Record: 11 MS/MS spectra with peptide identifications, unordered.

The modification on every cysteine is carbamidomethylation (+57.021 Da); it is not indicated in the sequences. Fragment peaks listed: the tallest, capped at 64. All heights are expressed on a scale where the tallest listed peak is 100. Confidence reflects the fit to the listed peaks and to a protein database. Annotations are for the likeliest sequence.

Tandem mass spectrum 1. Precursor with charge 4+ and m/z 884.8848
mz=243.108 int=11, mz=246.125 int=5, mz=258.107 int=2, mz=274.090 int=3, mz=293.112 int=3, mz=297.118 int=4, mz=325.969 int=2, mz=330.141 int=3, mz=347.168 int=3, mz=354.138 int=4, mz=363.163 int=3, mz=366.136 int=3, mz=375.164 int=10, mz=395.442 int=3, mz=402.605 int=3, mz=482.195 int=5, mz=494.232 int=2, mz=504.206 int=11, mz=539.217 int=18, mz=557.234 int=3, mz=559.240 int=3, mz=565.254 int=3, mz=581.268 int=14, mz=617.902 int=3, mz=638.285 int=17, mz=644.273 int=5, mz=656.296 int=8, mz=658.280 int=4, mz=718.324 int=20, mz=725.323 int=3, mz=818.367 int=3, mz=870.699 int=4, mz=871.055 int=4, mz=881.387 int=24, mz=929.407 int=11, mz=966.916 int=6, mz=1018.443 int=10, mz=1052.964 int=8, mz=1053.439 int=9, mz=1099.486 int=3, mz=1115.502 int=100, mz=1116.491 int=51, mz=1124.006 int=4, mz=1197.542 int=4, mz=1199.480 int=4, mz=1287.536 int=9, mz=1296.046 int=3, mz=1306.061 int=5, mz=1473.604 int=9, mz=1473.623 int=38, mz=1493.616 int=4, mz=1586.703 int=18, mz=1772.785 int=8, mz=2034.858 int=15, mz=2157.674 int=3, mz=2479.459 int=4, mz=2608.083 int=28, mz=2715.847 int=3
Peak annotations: 347.168 y3 +DGR | 494.232 y4 +F | 581.268 y5 +S | 718.324 y6 +H | 881.387 y7 +Y | 1018.443 y8 +H | 1115.502 y9 +P | 1287.536 y11 +GD | 644.273 y11 2+ | 1473.623 y12 +W | 1586.703 y13 +L | 1772.785 y14 +W | 966.916 y15 2+ +C | 1052.964 y17 2+ +AT | 2608.083 y21 | 258.107 b2 +EQ | 557.234 b6 | 656.296 b7 +V | 929.407 b9 +CL | 330.141 y3-NH3 | 1296.046 y21-NH3 2+ | 297.118 b3-H2O | 354.138 b4-H2O | 482.195 b5-H2O | 539.217 b6-H2O | 638.285 b7-H2O | 243.108 int QGG | 293.112 int YE | 375.164 int PNY | 504.206 int PNYE
Sequence: EQGGQGVCLPNYEATCWLWGDPHYHSFDGR (confidence 99%)
Calculated mass: 3535.5099 Da; Protein match: IgGFc-binding protein (FCGBP, Q9Y6R7); Precursor neutral mass: 3535.510 Da; Residues the ladder does not order: E1-Q2, G3-G6, C8-L9, P10-E13, A14-T15, G20-D21, D28-R30

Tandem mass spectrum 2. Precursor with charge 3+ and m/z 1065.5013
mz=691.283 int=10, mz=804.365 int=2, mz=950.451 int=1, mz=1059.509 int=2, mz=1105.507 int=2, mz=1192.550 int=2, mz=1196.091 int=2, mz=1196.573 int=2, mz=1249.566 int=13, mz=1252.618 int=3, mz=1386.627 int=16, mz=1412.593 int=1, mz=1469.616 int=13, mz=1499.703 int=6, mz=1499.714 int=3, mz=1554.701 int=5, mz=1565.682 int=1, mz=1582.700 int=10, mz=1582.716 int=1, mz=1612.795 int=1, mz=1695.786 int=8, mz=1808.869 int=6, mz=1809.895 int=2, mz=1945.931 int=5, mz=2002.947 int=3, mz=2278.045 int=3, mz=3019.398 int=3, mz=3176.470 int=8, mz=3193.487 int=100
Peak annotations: 691.283 y6 | 804.365 y7 +L | 1105.507 y10 +GML | 1192.550 y11 +S | 1249.566 y12 +G | 1386.627 y13 +H | 1499.714 y14 +L | 1612.795 y15 +I | 950.451 b8 | 1412.593 b12 | 1469.616 b13 +G | 1582.700 b14 +L | 1695.786 b15 +I | 1808.869 b16 +L | 1945.931 b17 +H | 2002.947 b18 +G | 2278.045 b21 +SGM | 1252.618 b23 2+ +LL | 1565.682 b14-NH3 | 1554.701 a14 | 1059.509 parent-H2O 3+
Sequence: RHQEAQEACSSQGLILHGSGMLLPCGSDR (confidence 90%)
Calculated mass: 3193.4815 Da; Protein match: Amyloid beta precursor like protein 1 (APLP1, P51693); Precursor neutral mass: 3193.482 Da; Residues the ladder does not order: R1-A8, C9-Q12, G20-M21, P24-R29

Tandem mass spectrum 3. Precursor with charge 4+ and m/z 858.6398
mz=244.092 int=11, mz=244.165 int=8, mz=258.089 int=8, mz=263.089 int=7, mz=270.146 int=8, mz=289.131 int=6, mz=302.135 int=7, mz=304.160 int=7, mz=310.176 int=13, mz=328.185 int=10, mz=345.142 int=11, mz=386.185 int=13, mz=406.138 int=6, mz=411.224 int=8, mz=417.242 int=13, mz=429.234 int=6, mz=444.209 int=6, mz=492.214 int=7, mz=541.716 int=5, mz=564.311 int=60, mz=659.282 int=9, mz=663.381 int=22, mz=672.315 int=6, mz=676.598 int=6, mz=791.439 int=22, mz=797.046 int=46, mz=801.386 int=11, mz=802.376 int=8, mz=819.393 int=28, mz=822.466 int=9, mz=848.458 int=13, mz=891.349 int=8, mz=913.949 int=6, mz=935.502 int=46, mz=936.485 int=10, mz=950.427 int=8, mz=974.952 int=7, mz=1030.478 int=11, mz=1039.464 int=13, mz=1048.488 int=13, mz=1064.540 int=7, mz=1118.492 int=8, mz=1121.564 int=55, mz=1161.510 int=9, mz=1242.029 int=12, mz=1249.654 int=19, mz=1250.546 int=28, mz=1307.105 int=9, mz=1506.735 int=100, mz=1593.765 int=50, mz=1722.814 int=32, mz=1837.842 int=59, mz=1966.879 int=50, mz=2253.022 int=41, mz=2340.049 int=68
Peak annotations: 304.160 y2 +ER | 417.242 y3 +L | 564.311 y4 +F | 663.381 y5 +V | 791.439 y7 +GA | 848.458 y8 +G | 935.502 y9 +S | 1064.540 y10 +E | 1121.564 y11 +G | 1249.654 y12 +K | 1506.735 y14 +PC | 1593.765 y15 +S | 1722.814 y16 +E | 1837.842 y17 +D | 1966.879 y18 +E | 2253.022 y21 +GTQ | 2340.049 y22 +S | 1250.546 y23 2+ +C | 1307.105 y24 2+ +L | 328.185 b3 +EVV | 429.234 b4 +T | 672.315 b6 +DQ | 819.393 b7 +F | 974.952 y18-H2O 2+ | 1039.464 y19-NH3 2+ | 1118.492 y21-NH3 2+ | 1242.029 y23-NH3 2+ | 310.176 b3-H2O | 411.224 b4-H2O | 801.386 b7-H2O | 802.376 b7-NH3 | 1161.510 b10-H2O | 244.092 int DQ | 258.089 int PC | 289.131 int CK | 345.142 int TDQ | 386.185 int PCK | 406.138 int CSGT | 444.209 int VTDQ | 659.282 int PCKGES
Sequence: EVVTDQFLCSGTQEDESPCKGESGGAVFLER (confidence 99%)
Calculated mass: 3430.5293 Da; Protein match: Complement C2 (C2, P06681); Precursor neutral mass: 3430.530 Da; Residues the ladder does not order: E1-V3, D5-Q6, G11-Q13, P18-C19, G25-A26, E30-R31

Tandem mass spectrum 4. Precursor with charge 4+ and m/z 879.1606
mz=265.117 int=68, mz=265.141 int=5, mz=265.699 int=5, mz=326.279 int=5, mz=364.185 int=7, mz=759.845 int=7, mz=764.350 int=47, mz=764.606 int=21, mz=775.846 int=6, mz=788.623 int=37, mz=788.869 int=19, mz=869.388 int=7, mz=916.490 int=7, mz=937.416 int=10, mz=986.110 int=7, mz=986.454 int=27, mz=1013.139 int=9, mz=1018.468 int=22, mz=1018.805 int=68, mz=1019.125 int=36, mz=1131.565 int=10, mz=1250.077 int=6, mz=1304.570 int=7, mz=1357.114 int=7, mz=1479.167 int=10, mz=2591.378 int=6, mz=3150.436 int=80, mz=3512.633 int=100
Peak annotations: 916.490 y7 | 1131.565 y9 +SQ | 775.846 y12 2+ +MCQ | 937.416 y15 2+ +HAD | 986.110 y24 3+ | 1018.468 y25 3+ +P | 3150.436 y26 +P | 265.117 b2 +TY | 364.185 b3 +V | 1304.570 y21-NH3 2+ | 1018.805 y25 3+ M+1
Sequence: TYVPPPFSQDLFTFHADMCQSQNEELQRK (confidence 90%)
Calculated mass: 3512.6129 Da; Protein match: Afamin (AFM, P43652); Precursor neutral mass: 3512.613 Da; Residues the ladder does not order: T1-Y2, P6-F14, H15-D17, M18-Q20, S21-Q22, N23-K29

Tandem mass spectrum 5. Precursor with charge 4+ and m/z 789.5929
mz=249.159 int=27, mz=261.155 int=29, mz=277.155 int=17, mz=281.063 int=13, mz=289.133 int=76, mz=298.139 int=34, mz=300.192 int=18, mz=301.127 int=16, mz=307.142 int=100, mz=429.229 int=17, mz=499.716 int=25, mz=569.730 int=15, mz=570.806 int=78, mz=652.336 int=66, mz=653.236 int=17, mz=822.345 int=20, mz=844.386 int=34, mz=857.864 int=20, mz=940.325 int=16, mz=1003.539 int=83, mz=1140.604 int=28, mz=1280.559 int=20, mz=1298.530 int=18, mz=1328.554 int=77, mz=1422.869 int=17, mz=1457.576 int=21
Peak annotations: 307.142 y2 +CK | 844.386 y7 | 1457.576 y13 | 822.345 y15 2+ +SV | 857.864 y16 2+ +A | 499.716 b8 2+ | 1328.554 b11 +MAQ | 289.133 y2-H2O | 298.139 b3-H2O
Sequence: DSICKPCHMAQLASVCGSDGHTYSSVCK (confidence 90%)
Calculated mass: 3154.3399 Da; Protein match: Testican-2 (SPOCK2, Q92563); Precursor neutral mass: 3154.342 Da; Residues the ladder does not order: D1-H8, M9-Q11, S14-V15, C16-H21, T22-V26, C27-K28

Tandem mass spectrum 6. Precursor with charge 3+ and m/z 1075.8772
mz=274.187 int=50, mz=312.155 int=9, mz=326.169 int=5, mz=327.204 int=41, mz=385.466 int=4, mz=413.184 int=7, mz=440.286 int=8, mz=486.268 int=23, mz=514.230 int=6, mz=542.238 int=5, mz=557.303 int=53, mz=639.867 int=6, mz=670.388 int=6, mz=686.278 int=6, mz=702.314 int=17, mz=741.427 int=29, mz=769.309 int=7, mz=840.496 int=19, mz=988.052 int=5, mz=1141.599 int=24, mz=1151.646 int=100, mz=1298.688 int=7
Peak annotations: 274.187 y2 +VR | 486.268 y4 +PD | 557.303 y5 +A | 670.388 y6 +I | 741.427 y7 +A | 840.496 y8 +V | 1151.646 y11 +PDV | 327.204 b3 +VIN | 440.286 b4 +L | 1141.599 b11 | 312.155 int PDV | 326.169 int PLD | 413.184 int PWE | 514.230 int PWET | 686.278 int PWETGD
Sequence: VINLPLDSM(+15.99)AAPWETGDTFPDVVAIAPDVR (confidence 90%)
Calculated mass: 3224.6064 Da; Protein match: N-acetylmuramoyl-L-alanine amidase (PGLYRP2, Q96PD5); Precursor neutral mass: 3224.610 Da; Residues the ladder does not order: V1-N3, P5-A11, P12-F19, P20-V22, P27-D28, V29-R30

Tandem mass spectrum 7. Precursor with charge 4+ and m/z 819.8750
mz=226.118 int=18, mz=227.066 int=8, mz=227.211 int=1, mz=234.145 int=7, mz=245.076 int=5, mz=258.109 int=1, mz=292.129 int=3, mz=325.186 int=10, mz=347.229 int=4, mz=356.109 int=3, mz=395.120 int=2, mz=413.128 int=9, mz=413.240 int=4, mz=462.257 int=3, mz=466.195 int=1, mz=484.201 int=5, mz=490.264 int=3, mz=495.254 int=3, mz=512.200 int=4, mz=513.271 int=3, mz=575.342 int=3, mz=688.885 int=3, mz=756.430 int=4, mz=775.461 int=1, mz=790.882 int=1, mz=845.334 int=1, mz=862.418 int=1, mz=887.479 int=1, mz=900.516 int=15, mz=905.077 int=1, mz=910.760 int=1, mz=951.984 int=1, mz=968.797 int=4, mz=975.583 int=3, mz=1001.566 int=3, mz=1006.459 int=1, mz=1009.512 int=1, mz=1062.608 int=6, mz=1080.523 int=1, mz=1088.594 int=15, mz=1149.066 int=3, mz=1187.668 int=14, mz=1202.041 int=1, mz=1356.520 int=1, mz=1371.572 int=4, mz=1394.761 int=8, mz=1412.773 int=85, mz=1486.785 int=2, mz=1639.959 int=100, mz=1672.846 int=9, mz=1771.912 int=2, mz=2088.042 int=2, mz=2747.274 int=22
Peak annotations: 234.145 y2 +SK | 347.229 y3 +L | 462.257 y4 +D | 575.342 y5 +L | 775.461 y7 +TV | 975.583 y9 +TV | 1062.608 y10 +S | 1486.785 y14 | 1672.846 y16 +GE | 1771.912 y17 +V | 951.984 y18 2+ +M | 2088.042 y20 +AN | 2747.274 y25 | 245.076 b2 +ED | 227.066 b2-H2O | 356.109 b3-H2O | 413.128 b4-H2O | 512.200 b5-H2O | 1356.520 b12-H2O | 258.109 int GEA
Sequence: EDEGVYQCHAANMVGEAESHSTVTVLDLSK (confidence 90%)
Calculated mass: 3275.4711 Da; Protein match: Insulin-like growth factor-binding protein-like 1 (IGFBPL1, Q8WX77); Precursor neutral mass: 3275.471 Da; Residues the ladder does not order: E1-D2, E3-V5, Y6-A10, A11-N12, G15-E16, A17-H20, T22-V23, T24-V25, S29-K30

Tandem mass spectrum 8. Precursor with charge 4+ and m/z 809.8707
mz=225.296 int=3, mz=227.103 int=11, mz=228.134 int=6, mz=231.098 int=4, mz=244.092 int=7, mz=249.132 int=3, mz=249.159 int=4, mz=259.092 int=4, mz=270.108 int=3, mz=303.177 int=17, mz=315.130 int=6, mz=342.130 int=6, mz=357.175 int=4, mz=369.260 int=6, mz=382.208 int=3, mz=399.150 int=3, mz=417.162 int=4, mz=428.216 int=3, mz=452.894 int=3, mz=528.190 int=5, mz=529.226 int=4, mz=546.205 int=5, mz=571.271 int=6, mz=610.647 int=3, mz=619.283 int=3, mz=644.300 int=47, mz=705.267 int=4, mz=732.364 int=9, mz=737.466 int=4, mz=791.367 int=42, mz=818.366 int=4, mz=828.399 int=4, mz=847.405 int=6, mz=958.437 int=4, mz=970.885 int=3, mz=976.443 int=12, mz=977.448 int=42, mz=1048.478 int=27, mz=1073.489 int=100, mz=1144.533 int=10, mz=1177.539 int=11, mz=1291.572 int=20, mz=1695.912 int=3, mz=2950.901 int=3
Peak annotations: 619.283 y4 | 732.364 y5 +L | 847.405 y6 +D | 976.443 y7 +E | 1073.489 y8 +P | 1144.533 y9 +A | 417.162 b4 | 546.205 b5 +E | 958.437 y7-H2O | 270.108 b3-H2O | 399.150 b4-H2O | 528.190 b5-H2O | 342.130 int PED | 382.208 int PGVQ
Sequence: ASEEEPEYGEEIKGYPGVQAPEDLEWER (confidence 90%)
Calculated mass: 3235.4469 Da; Protein match: Secretogranin-1 (CHGB, P05060); Precursor neutral mass: 3235.454 Da; Residues the ladder does not order: A1-E4, P6-Q19, E25-R28

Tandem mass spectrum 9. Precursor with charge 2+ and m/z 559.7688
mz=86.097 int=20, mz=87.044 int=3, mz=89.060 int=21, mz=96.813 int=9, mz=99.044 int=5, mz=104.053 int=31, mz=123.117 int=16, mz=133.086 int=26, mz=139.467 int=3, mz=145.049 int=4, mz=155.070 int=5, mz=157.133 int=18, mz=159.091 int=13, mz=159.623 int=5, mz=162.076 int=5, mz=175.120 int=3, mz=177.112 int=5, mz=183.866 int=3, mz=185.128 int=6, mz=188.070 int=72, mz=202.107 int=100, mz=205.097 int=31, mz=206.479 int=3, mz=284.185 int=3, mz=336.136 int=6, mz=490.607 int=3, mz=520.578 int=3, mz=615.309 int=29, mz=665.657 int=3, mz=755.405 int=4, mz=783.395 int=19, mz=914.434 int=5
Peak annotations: 205.097 y1 +W | 336.136 y2 +M | 615.309 b5 | 783.395 b7 +PA | 914.434 b8 +M | 755.405 a7 | 86.097 L/I immonium | 104.053 M immonium | 159.091 W immonium
Sequence: TRLEDPAMW (confidence 90%)
Calculated mass: 1117.5226 Da; Protein match: Pro-neuropeptide Y (NPY, P01303); Precursor neutral mass: 1117.523 Da; Residues the ladder does not order: T1-D5, P6-A7

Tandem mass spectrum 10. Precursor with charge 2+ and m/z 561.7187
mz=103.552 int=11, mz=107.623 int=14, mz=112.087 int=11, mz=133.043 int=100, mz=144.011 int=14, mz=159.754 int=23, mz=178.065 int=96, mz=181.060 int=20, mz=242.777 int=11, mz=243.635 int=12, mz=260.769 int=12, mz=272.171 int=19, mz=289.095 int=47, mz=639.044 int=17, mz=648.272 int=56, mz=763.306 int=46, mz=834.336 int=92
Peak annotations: 272.171 y2 +PR | 648.272 y5 +SEC | 763.306 y6 +D | 834.336 y7 +A | 289.095 b2 +CQ | 133.043 a1 | 112.087 R-NH3 immonium
Sequence: CQADSECPR (confidence 99%)
Calculated mass: 1121.4230 Da; Protein match: WAP four-disulfide core domain protein 1 (WFDC1, Q9HC57); Precursor neutral mass: 1121.423 Da; Residues the ladder does not order: C1-Q2, S5-C7, P8-R9

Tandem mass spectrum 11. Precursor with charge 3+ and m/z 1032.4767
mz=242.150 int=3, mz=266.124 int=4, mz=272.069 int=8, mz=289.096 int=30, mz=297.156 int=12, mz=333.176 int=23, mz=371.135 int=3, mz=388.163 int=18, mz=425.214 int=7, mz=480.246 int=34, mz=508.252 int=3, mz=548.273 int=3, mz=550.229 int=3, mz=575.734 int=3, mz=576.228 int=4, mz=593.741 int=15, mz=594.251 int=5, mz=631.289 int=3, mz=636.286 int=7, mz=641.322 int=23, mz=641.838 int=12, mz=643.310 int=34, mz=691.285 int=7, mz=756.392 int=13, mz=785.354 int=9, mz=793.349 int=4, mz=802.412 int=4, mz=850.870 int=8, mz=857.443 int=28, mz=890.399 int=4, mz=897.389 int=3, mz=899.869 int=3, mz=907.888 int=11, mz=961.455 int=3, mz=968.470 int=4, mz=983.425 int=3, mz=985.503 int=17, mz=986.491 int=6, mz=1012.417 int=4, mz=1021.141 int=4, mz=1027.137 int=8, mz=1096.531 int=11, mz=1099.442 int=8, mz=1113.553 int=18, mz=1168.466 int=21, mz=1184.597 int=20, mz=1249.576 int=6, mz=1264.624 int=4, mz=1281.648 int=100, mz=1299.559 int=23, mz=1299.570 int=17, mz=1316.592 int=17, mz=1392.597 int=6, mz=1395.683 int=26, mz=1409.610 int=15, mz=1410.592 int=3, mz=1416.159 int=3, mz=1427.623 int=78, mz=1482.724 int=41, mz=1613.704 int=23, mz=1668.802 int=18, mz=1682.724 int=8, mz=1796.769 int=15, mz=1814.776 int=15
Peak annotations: 333.176 y3 +GEK | 480.246 y4 +F | 643.310 y5 +Y | 756.392 y6 +L | 857.443 y7 +T | 985.503 y8 +Q | 1113.553 y9 +Q | 1184.597 y10 +A | 1281.648 y11 +P | 641.322 y11 2+ | 1395.683 y12 +N | 1482.724 y13 +S | 1668.802 y14 +W | 289.096 b2 +CQ | 388.163 b3 +V | 631.289 b5 +KD | 897.389 b7 +HE | 1012.417 b8 +D | 1099.442 b9 +S | 550.229 b9 2+ | 593.741 b10 2+ +S | 1299.559 b11 +L | 1427.623 b12 +Q | 1613.704 b13 +W | 850.870 b14 2+ +S | 1814.776 b15 +N | 907.888 b15 2+ | 968.470 y8-NH3 | 1096.531 y9-NH3 | 548.273 y9-H2O 2+ | 1264.624 y11-NH3 | 272.069 b2-NH3 | 371.135 b3-NH3 | 1168.466 b10-H2O | 1409.610 b12-H2O | 1410.592 b12-NH3 | 1682.724 b14-H2O | 1796.769 b15-H2O | 983.425 b17-NH3 2+ | 242.150 int LQ | 297.156 int PAQ | 425.214 int PAQQ
Sequence: CQVKDHEDSSLQWSNPAQQTLYFGEK (confidence 99%)
Calculated mass: 3094.4091 Da; Protein match: Cell adhesion molecule 3 (CADM3, Q8N126); Precursor neutral mass: 3094.408 Da; Residues the ladder does not order: C1-Q2, K4-D5, H6-E7, G24-K26

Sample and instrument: Sampled organism(s): Homo sapiens. CSF 50 ul, RapigestSF denaturation, DTT reduction, IAM alkylation, overnight trypsin digestion, desalting; nanoLC (EASY-nLC 1000) Q Exactive Plus, 120 min gradient, DDA HCD. Digest: trypsin. Processing: isotope clusters collapsed and converted to charge 1; other peaks left as measured.